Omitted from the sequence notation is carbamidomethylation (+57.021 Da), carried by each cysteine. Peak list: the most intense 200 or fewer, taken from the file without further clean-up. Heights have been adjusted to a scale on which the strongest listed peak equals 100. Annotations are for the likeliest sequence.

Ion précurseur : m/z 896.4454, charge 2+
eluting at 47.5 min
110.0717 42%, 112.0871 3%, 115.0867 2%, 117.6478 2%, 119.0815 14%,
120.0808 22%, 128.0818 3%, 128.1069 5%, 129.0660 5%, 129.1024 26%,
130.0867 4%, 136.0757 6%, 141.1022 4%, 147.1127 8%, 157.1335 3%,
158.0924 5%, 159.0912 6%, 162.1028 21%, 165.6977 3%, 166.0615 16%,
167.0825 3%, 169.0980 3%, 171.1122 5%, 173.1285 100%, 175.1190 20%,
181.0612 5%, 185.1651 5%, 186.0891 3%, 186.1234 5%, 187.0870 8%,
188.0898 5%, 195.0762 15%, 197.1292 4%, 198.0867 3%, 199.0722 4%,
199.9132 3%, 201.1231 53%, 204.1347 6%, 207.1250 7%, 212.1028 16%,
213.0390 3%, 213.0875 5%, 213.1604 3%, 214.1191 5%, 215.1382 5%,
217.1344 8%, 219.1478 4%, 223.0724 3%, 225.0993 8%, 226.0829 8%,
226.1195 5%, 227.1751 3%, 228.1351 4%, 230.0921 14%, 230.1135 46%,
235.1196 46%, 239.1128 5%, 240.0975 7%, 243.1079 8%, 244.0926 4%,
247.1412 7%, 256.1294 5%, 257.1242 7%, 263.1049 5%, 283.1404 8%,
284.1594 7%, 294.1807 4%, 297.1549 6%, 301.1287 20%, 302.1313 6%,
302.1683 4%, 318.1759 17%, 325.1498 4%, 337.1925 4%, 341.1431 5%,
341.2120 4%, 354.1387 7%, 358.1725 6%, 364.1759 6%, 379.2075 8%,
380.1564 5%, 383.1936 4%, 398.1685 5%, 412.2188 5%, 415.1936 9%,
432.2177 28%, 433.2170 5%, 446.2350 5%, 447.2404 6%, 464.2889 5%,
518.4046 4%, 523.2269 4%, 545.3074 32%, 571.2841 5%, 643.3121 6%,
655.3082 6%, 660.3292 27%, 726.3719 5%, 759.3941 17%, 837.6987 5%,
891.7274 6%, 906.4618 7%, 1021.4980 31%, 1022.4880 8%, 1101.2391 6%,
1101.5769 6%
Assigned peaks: 147.1127 y1, 204.1347 y2, 318.1759 y3, 432.2177 y4, 545.3074 y5, 660.3292 y6, 759.3941 y7, 906.4618 y8, 1021.4980 y9, 201.1231 b2, 302.1683 b3, 129.1024 y1-H2O, 130.0867 y1-NH3, 186.1234 y2-H2O, 415.1936 y4-NH3, 643.3121 y6-NH3, 284.1594 b3-H2O, 412.2188 b4-H2O, 655.3082 b6-NH3, 173.1285 a2, 358.1725 internal-TQQ, 120.0808 immonium F, 433.2170 y4 isotope
Candidate peptides:
  SITQQNVDFVDLNNGK (99%)
Molecular formula: C76H122N22O28
Matched intensity: 41%
Bond coverage: 11 of 15
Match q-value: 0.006
Organism: Homo sapiens
Observed mass: 1790.876 Da
Peptide ends: one end was not made by the enzyme

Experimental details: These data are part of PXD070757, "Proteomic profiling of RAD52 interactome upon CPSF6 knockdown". The sample comes from Homo sapiens. Experimental condition: strain: HEK293T; material: cells; genotype: control shRNA; treatment: RAD52-FLAG bait; extract: anti-FLAG immunoprecipitation. The proteins had been digested by trypsin. Instrument: Q Exactive, HCD.